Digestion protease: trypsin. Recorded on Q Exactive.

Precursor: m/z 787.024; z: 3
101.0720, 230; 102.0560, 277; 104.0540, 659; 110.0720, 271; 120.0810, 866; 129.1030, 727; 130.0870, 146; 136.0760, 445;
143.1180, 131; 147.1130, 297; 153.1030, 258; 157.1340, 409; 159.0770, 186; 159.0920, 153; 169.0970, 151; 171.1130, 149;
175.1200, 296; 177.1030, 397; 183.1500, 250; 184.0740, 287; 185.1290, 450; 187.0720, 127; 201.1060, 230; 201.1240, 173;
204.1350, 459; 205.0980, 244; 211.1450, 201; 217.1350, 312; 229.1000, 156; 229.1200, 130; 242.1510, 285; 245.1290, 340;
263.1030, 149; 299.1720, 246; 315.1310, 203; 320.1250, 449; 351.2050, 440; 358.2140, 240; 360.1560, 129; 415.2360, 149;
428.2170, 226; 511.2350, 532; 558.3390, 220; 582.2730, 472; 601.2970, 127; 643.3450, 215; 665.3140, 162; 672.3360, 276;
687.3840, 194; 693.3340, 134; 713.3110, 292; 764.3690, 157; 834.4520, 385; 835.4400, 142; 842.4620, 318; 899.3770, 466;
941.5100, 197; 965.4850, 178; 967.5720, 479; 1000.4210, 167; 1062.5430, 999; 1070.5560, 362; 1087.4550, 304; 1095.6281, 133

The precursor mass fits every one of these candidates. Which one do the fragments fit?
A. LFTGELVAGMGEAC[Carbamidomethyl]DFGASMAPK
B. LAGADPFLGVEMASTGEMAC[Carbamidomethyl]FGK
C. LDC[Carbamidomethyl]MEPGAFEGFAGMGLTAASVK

B fits best. Matched b and y ion counts: 1 for A, 15 for B and 2 for C.

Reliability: fairly confident, 90%
Matched peaks:
102.0560	imm(E)
104.0540	imm(M)
120.0810	imm(F)
129.1030	y1-H2O
130.0870	y1-NH3
147.1130	y1
157.1340	a2
185.1290	b2
204.1350	y2
242.1510	b3
315.1310	int AGAD
351.2050	y3
358.2140	int PFL
360.1560	int DPF
415.2360	int PFLG
428.2170	b5
511.2350	y4
582.2730	y5
643.3450	int PFLGVE
672.3360	b7
713.3110	y6
899.3770	y8
941.5100	b10
1000.4210	y9
1070.5560	b11
1087.4550	y10